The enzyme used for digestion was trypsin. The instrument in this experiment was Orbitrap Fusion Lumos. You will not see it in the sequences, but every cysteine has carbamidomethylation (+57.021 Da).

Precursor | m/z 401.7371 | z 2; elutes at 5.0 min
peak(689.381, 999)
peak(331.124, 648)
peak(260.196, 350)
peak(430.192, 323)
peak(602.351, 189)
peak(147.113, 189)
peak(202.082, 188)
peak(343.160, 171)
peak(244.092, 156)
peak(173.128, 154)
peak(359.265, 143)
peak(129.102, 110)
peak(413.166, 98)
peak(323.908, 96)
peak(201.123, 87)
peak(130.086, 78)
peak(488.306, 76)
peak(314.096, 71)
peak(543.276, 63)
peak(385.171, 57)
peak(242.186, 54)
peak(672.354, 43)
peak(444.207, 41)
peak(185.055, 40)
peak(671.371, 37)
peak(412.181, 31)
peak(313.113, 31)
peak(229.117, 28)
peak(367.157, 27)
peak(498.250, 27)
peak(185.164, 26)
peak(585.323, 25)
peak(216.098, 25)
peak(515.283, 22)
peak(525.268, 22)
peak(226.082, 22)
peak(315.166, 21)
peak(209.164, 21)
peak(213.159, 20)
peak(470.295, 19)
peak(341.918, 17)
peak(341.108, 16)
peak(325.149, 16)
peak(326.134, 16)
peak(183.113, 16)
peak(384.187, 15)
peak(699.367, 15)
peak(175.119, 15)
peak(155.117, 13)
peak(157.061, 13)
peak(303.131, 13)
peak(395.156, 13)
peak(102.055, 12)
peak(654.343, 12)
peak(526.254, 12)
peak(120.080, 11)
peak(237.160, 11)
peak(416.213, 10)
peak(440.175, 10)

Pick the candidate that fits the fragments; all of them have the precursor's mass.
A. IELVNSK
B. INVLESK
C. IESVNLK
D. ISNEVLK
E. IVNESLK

The answer is D, ISNEVLK.

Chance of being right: 99%
Annotation: 102.055 is imm. E, 129.102 is y1-H2O+, 130.086 is y1-NH3+, 147.113 is y1+, 173.128 is a2+, 183.113 is b2-H2O+, 185.164 is internal VL-CO, 201.123 is b2+, 202.082 is internal SN, 213.159 is internal VL, 216.098 is internal NE-CO, 226.082 is internal NE-H2O, 229.117 is internal EV, 242.186 is y2-H2O+, 244.092 is internal NE, 260.196 is y2+, 313.113 is internal SNE-H2O, 315.166 is b3+, 325.149 is internal NEV-H2O, 331.124 is internal SNE, 343.160 is internal NEV, 359.265 is y3+, 416.213 is a4+, 430.192 is internal SNEV, 444.207 is b4+, 470.295 is y4-H2O+, 488.306 is y4+, 515.283 is a5+, 525.268 is b5-H2O+, 526.254 is b5-NH3+, 543.276 is b5+, 585.323 is y5-NH3+, 602.351 is y5+, 671.371 is y6-H2O+, 672.354 is y6-NH3+, 689.381 is y6+